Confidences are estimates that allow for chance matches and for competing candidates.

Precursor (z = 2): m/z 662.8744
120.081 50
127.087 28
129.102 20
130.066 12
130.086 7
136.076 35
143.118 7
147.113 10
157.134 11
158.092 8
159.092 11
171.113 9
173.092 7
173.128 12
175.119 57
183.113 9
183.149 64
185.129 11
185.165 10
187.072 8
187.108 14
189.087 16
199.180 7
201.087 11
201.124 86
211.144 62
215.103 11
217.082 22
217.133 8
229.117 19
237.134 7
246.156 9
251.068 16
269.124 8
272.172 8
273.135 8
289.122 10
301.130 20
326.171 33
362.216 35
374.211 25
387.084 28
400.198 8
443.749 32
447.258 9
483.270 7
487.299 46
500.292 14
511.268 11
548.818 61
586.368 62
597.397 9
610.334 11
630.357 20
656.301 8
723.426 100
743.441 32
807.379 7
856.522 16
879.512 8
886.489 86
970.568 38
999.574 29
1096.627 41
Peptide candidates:
* DLPLYHVLQAR - near certain, 99%
Elemental formula: C61H97N17O16; Share of listed intensity explained: 64%; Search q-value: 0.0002; From protein: Tetratricopeptide repeat protein 21B (PTSG_12640, F2UGD8); Residues: 574-584; Measured neutral mass: 1323.734 Da
Assignments: 175.119 is y1, 246.156 is y2, 374.211 is y3, 487.299 is y4, 586.368 is y5, 723.426 is y6, 362.216 is y6^2, 886.489 is y7, 443.749 is y7^2, 999.574 is y8, 500.292 is y8^2, 1096.627 is y9, 548.818 is y9^2, 229.117 is b2, 326.171 is b3, 158.092 is y1-NH3, 201.124 is a2, 183.149 is internal LP-CO, 211.144 is internal LP, 237.134 is internal HV, 273.135 is internal YH-CO, 301.130 is internal YH, 400.198 is internal YHV, 511.268 is internal PLYH, 610.334 is internal PLYHV, 136.076 is imm(Y)

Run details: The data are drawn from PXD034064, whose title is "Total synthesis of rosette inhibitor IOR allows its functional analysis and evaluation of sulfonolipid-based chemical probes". The study examines the function and protein binding partners of the bacterial sulfonolipid IOR-1A, an inhibitor of rosette formation in the choanoflagellate Salpingoeca rosetta. Synthetic photoaffinity IOR probes were applied to live cells or lysates of S. rosetta and of the bacteria Algoriphagus machipongonensis and Echinicola pacifica. After UV crosslinking, probe-bound proteins were enriched and identified by chemical proteomics. Protein digestion was performed with trypsin.